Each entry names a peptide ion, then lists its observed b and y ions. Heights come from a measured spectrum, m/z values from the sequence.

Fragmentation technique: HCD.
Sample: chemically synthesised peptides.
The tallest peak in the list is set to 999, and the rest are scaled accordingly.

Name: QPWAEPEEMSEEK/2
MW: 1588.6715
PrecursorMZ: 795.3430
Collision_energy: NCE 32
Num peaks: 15
147.113 172 y1
226.119 23 b2
276.155 172 y2
405.198 57 y3
412.198 34 b3
489.708 69 y8(2+)
492.230 230 y4
623.271 161 y5
731.314 23 y12(2+)
752.313 126 y6
881.356 46 y7
978.408 999 y8
1107.451 149 y9
1178.488 126 y10
1364.568 138 y11

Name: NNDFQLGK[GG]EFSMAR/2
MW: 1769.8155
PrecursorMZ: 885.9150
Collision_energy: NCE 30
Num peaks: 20
175.119 100 y1
229.093 200 b2
246.156 70 y2
344.120 330 b3
377.197 70 y3
464.229 120 y4
491.188 160 b4
611.297 170 y5
619.247 130 b5
714.359 100 y11(2+)
732.331 80 b6
740.340 320 y6
771.872 60 y12(2+)
828.894 190 y13(2+)
982.477 170 y7
1039.499 999 y8
1152.583 589 y9
1280.642 280 y10
1427.710 90 y11
1542.737 80 y12

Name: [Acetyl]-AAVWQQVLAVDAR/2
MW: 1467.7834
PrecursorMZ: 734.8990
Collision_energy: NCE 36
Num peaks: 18
175.119 130 y1
185.092 440 b2
246.156 999 y2
284.160 849 b3
361.183 370 y3
460.251 160 y4
470.240 300 b4
531.289 400 y5
593.322 10 y10(2+)
598.298 40 b5
644.373 480 y6
726.357 90 b6
743.441 340 y7
825.425 100 b7
871.500 519 y8
999.558 420 y9
1185.637 450 y10
1284.706 20 y11

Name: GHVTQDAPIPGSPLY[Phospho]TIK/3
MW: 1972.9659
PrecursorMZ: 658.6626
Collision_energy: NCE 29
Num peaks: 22
147.113 70 y1
195.088 30 b2
294.156 30 b3
319.648 30 b6(2+)
355.167 140 b7(2+)
403.693 210 b8(2+)
407.709 80 y6(2+)
451.225 30 y7(2+)
523.262 30 b5
528.262 999 y9(2+)
604.274 30 y4
638.289 120 b6
709.326 689 b7
717.358 10 y5
806.379 60 b8
807.372 10 b15(2+)
814.411 240 y6
901.443 90 y7
919.463 370 b9
958.465 160 y8
1055.517 729 y9
1265.654 10 y11

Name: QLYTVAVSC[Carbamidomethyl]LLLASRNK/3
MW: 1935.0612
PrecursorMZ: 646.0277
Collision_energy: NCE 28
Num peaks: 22
147.113 50 y1
242.150 180 b2
261.156 40 y2
344.709 40 y6(2+)
401.251 20 y7(2+)
405.213 60 b3
457.793 10 y8(2+)
504.289 160 y4
537.808 50 y9(2+)
575.326 310 y5
581.324 230 y10(2+)
630.858 290 y11(2+)
666.377 999 y12(2+)
688.410 350 y6
715.911 549 y13(2+)
766.435 599 y14(2+)
801.494 210 y7
847.967 819 y15(2+)
904.509 80 y16(2+)
914.578 50 y8
1074.609 50 y9
1161.641 150 y10